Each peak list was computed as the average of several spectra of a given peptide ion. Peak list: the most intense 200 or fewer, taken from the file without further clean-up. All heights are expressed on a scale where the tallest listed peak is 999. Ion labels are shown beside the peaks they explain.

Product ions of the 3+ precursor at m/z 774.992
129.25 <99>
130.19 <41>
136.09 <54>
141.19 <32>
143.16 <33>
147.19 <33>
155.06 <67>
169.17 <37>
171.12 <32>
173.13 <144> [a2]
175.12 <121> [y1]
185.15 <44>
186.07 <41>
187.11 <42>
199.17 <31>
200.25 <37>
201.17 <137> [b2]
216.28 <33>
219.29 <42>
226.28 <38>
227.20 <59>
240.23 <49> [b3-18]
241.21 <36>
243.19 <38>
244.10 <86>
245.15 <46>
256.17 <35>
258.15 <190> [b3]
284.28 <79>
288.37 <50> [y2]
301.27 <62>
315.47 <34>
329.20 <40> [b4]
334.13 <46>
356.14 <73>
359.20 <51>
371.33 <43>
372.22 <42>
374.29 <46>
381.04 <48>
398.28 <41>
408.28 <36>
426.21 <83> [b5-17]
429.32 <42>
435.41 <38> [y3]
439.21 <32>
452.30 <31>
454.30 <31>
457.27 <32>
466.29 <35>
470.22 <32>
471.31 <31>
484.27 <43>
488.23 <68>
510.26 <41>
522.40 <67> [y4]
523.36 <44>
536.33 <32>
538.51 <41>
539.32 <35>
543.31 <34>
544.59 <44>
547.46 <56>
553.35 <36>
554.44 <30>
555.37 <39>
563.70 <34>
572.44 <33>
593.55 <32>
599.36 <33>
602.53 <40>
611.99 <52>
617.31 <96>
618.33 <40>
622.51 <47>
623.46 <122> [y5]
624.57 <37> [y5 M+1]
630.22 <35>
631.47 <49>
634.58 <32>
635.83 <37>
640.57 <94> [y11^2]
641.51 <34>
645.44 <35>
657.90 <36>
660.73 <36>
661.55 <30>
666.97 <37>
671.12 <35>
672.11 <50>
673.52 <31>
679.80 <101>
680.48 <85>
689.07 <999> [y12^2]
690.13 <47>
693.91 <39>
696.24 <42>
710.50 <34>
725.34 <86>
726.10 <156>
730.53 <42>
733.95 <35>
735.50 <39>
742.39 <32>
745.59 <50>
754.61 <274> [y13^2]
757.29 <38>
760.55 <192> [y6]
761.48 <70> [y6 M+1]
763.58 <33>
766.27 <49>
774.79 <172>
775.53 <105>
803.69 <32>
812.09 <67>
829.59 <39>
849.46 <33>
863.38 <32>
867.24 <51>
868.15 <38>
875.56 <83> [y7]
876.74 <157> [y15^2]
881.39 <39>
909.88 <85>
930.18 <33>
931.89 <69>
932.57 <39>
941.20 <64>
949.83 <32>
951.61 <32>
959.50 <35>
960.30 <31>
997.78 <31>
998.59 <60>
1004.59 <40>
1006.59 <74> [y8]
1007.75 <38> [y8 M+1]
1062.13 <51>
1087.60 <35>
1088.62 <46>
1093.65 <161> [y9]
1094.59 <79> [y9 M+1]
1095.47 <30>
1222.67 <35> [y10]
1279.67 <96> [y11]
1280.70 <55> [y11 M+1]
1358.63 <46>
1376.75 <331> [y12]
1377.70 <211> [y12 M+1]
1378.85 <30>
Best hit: AEGANEEDMPGESMDHTSFIR
Assignment confidence: very strong, 99%
Modifications: none; Molecular formula: C94H143N27O38S2; Theoretical neutral mass: 2321.9529 Da; Matched intensity: 42%; Bonds covered: 17 of 20; Order taken from the database: A1-E2, N5-E6, E7-D8

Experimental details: The sample is from Zea mays. Fragmentation | HCD. Expect fragment mass errors of up to 0.5 m/z.